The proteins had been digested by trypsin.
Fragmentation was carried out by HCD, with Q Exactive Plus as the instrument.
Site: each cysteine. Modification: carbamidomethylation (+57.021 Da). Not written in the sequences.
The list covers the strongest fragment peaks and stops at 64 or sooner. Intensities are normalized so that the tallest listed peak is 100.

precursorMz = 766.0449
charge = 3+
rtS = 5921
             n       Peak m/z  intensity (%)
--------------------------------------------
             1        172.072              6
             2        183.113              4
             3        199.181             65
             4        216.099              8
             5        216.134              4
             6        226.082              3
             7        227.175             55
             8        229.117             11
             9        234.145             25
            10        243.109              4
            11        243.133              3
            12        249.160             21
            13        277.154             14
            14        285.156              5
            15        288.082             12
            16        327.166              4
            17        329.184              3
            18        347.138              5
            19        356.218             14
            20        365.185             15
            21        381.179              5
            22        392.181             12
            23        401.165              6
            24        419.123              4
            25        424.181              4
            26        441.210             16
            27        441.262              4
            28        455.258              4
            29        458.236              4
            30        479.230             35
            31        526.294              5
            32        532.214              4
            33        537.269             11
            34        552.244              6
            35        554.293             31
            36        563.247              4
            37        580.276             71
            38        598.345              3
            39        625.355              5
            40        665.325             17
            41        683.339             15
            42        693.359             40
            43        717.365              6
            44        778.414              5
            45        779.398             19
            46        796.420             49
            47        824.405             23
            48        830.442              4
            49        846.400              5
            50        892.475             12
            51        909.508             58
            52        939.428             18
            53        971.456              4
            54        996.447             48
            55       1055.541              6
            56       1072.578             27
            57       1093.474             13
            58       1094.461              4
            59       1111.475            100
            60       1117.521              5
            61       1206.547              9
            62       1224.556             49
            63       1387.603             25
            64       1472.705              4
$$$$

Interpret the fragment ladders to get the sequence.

The precursor has m/z 766.0449 and charge 3+, which gives a neutral mass of 2295.113 Da.

Starting from water plus a proton (19.018), the y series reads from the C-terminus:
y2 234.145: +215.127 = possibly K + S (order not shown)
y3 365.185: +131.040 = M
y4 479.230: +114.045 = N
y5 580.276: +101.046 = T
y6 693.359: +113.083 = L/I
y7 824.405: +131.046 = M
y8 939.428: +115.023 = D
y9 996.447: +57.019 = G
y10 1111.475: +115.028 = D
y11 1224.556: +113.081 = L/I
Intact peptide (MH+) less the final y ion: 1071.56 = an open gap

Stepping through the b ions from the N-terminus, beginning from a proton (1.007):
b2 227.175: +226.168 = maybe L/I + L/I
b3 356.218: +129.043 = E
b ion 625.355: +269.137 = an open gap
b ion 796.420: +171.065 = possibly G + N (order not shown)
b ion 909.508: +113.088 = L/I

Joining the ladders at b 909.508 and y 1224.556: 163.06 = Y

Combined: [226.168]E[269.137][171.065]LYLDGDMLTNM[215.127]. These steps give only the mass of each gap. Any L could be I.

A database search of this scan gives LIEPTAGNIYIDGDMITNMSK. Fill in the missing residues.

LI weighs 226.168, for the gap of 226.168.
PTA weighs 269.138, for the gap of 269.137.
GN weighs 171.064, for the gap of 171.065.
SK weighs 215.127, for the gap of 215.127.
The peptide's calculated mass is 2295.113 Da.

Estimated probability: 99%
Annotated peaks:
172.072: internal GN
199.181: a2
216.099: internal TN
216.134: y2-H2O
227.175: b2
229.117: internal ID
234.145: y2
243.109: internal AGN
243.133: internal IE
249.160: internal IY-CO
277.154: internal IY
285.156: internal GNI
288.082: internal DGD
327.166: internal PTAG
329.184: internal ITN
347.138: internal TNM
356.218: b3
365.185: y3
392.181: internal YID
401.165: internal IDGD
419.123: internal DGDM
441.210: internal PTAGN
479.230: y4
554.293: internal PTAGNI
563.247: y5-NH3
580.276: y5
625.355: b6
693.359: y6
778.414: b8-H2O
779.398: b8-NH3
796.420: b8
824.405: y7
892.475: b9-NH3
909.508: b9
939.428: y8
996.447: y9
1055.541: b10-NH3
1093.474: y10-H2O
1111.475: y10
1206.547: y11-H2O
1224.556: y11